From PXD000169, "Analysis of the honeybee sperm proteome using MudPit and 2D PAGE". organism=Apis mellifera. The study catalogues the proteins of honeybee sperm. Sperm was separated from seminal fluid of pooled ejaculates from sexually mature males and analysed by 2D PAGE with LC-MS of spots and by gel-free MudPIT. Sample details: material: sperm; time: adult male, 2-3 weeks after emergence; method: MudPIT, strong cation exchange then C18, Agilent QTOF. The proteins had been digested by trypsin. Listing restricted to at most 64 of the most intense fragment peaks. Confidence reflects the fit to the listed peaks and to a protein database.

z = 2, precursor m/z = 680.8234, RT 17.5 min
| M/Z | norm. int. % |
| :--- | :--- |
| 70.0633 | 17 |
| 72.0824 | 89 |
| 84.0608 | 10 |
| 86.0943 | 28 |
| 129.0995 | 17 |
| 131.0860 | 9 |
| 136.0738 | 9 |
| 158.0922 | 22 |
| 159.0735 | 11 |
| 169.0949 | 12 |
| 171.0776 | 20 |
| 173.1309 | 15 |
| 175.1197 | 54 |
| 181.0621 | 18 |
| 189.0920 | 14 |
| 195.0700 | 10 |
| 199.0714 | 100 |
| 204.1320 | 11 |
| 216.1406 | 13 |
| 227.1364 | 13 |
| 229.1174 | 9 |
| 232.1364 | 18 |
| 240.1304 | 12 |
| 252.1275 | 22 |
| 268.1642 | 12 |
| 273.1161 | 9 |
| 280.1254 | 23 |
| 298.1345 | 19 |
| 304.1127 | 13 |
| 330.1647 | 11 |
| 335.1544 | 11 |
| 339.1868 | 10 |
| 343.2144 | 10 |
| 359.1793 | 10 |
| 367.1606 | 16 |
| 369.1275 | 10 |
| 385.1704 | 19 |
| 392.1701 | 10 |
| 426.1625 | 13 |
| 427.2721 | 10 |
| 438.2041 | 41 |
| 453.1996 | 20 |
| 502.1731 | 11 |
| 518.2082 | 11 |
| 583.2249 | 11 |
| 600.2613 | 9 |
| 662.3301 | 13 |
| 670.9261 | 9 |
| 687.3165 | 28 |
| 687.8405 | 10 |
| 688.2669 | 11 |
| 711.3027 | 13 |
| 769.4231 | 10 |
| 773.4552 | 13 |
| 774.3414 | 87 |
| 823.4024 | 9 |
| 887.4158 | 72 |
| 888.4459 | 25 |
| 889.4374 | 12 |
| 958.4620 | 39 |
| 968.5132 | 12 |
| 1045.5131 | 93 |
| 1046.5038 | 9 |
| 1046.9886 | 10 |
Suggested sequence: ESVSALSSFYDR (confidence 0.99)
Monoisotopic mass: 1359.6307 Da | Share of listed intensity explained: 56% | Backbone bonds with an ion: 8 of 11 | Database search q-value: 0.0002 | Specificity: one end was not made by the enzyme
Ion assignments:
Imm-V: 72.0824
Imm-L/I: 86.0943
Imm-Y: 136.0738
y1-NH3: 158.0922
int. SA: 159.0735
y1: 175.1197
a2: 189.0920
b2-H2O: 199.0714
y2-NH3: 273.1161
b3-H2O: 298.1345
b4-H2O: 385.1704
int. FYD: 426.1625
y3: 453.1996
y4: 600.2613
y5: 687.3165
y6: 774.3414
y7: 887.4158
y8: 958.4620
y9: 1045.5131
y9 isotope: 1046.5038